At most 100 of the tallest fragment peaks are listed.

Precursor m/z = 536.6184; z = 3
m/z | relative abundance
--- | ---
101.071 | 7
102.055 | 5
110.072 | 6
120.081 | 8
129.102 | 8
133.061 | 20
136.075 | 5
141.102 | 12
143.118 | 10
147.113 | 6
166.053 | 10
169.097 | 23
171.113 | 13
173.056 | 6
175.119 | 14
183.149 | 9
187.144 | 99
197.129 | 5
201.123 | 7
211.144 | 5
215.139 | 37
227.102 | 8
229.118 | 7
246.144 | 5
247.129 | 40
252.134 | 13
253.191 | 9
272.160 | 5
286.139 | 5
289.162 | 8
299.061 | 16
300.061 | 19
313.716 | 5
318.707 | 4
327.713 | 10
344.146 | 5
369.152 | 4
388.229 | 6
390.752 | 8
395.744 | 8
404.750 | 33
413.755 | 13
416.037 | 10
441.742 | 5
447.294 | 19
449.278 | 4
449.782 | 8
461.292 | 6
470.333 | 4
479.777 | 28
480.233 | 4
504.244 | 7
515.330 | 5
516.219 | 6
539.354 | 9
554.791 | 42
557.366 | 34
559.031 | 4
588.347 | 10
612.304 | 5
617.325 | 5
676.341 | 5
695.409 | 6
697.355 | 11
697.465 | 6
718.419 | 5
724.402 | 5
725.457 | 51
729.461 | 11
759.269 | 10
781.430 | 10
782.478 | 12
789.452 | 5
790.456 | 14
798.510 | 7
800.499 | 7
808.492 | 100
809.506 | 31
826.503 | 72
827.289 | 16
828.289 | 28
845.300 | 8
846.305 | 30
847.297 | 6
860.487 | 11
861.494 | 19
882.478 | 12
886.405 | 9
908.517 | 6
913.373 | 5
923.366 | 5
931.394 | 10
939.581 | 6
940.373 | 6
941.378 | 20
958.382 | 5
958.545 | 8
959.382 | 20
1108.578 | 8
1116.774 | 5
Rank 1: TLGLDPETGHEIVAR (prob. 0.99)
Mods: none; Theoretical neutral mass: 1606.8315 Da; Explained intensity: 20%; Organism: Mycobacterium tuberculosis; Residues the ladder does not order: T1-L2, P6-E7, H10-A14
Peaks accounted for: 175.12 = y1 | 724.40 = y6 | 781.43 = y7 | 882.48 = y8 | 441.74 = y8(2+) | 1108.58 = y10 | 554.79 = y10(2+) | 612.30 = y11(2+) | 697.36 = y13(2+) | 215.14 = b2 | 272.16 = b3 | 197.13 = b2-18 | 187.14 = a2 | 102.06 = immonium E | 110.07 = immonium H

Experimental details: Species listed for the study: Homo sapiens and Mycobacterium tuberculosis H37Rv. Conditions of this sample: material: exhaled breath condensate; extract: total protein, trypsin digest. Proteolysis: trypsin. Tandem mass spectra were obtained on Q Exactive HF-X.